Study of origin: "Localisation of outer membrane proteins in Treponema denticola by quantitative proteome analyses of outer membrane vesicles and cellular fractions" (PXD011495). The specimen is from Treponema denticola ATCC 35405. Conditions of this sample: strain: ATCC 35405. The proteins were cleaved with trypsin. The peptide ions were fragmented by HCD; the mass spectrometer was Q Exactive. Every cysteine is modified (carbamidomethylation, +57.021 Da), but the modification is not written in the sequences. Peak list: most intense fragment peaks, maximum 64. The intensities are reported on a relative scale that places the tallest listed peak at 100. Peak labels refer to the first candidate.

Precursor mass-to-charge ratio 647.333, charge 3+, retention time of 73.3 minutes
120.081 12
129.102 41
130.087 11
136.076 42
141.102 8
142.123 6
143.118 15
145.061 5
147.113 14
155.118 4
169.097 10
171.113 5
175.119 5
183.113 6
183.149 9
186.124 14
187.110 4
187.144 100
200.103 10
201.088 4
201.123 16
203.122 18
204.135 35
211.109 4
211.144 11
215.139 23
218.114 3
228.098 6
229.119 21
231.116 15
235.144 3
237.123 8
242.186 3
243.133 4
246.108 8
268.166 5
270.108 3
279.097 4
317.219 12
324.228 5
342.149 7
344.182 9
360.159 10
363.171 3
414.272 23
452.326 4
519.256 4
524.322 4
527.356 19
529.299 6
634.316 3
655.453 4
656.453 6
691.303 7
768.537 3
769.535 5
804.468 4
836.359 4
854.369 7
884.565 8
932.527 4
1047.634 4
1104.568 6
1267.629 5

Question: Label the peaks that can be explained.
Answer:
mz,ion
120.081,immonium F
129.102,y1-H2O
130.087,y1-NH3
136.076,immonium Y
143.118,int(IG-CO)
147.113,y1
171.113,int(IG)
183.149,int(PI-CO)
186.124,y2-H2O
187.110,y2-NH3
187.144,a2
201.123,int(EV-CO)
203.122,int(VM-CO)
204.135,y2
211.109,int(EV-H2O)
211.144,int(PI)
215.139,b2
229.119,int(EV)
231.116,int(VM)
243.133,int(IE)
268.166,int(PIG)
317.219,y3
342.149,int(EVM-H2O)
344.182,b3
360.159,int(EVM)
414.272,y4
529.299,y5
634.316,y12^2+
804.468,y7
932.527,y9
1104.568,y11
1267.629,y12

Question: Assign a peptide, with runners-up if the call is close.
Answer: TIEVMVYGDGAFKDPIGK - firm, 99%

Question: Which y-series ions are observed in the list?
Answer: y1, y2, y3, y4, y5, y7, y9, y11 and y12.